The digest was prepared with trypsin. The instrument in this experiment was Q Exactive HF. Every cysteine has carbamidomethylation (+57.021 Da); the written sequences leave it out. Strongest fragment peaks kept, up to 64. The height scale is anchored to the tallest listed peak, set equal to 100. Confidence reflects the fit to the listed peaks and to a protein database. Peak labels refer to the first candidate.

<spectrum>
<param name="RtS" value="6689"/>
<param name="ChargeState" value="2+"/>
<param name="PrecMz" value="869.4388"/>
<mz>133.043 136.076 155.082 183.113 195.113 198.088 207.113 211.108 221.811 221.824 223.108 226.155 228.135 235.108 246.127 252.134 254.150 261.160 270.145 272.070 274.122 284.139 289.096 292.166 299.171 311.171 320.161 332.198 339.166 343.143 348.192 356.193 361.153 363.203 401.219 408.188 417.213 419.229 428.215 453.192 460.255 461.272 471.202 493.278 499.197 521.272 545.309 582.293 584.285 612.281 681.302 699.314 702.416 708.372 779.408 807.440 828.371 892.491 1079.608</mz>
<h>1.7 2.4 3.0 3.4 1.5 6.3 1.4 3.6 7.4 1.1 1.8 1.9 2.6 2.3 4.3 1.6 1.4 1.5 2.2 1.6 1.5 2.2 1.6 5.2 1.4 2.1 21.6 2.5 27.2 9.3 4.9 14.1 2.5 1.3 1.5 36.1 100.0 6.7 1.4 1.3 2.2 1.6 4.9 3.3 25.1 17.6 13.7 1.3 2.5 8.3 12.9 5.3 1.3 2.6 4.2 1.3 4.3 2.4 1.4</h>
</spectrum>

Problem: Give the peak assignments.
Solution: 133.043 is imm(C(cam)), 136.076 is imm(Y), 155.082 is internal PG, 183.113 is a(2), 195.113 is internal PP, 207.113 is internal SF-CO, 211.108 is b(2), 223.108 is y(2), 226.155 is internal KP, 235.108 is internal SF, 246.127 is internal CI-CO, 252.134 is internal PPG, 261.160 is internal FI, 274.122 is internal CI, 289.096 is internal QC, 292.166 is internal YK, 311.171 is a(3), 320.161 is y(3), 332.198 is internal FIA, 339.166 is b(3), 343.143 is internal CIS-H2O, 348.192 is internal ISF, 361.153 is internal CIS, 363.203 is internal AYK, 417.213 is y(4), 419.229 is internal SFIA, 460.255 is internal AYKP, 471.202 is a(4), 499.197 is b(4), 545.309 is y(5), 584.285 is a(5), 612.281 is b(5), 681.302 is b(6)-H2O, 699.314 is b(6), 708.372 is y(6), 779.408 is y(7), 828.371 is b(7)-H2O, 892.491 is y(8)

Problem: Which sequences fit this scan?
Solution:
- (pyro)-QVQCISFIAYKPPGF (secure)
Probable second peptide in the scan: VQAEVPWYGIEQEYTLLQTNVK (3+, m/z 870.12): 228.135 is b(2), 299.171 is b(3), 428.215 is b(4), 461.272 is y(4), 702.416 is y(6), 1079.608 is y(9)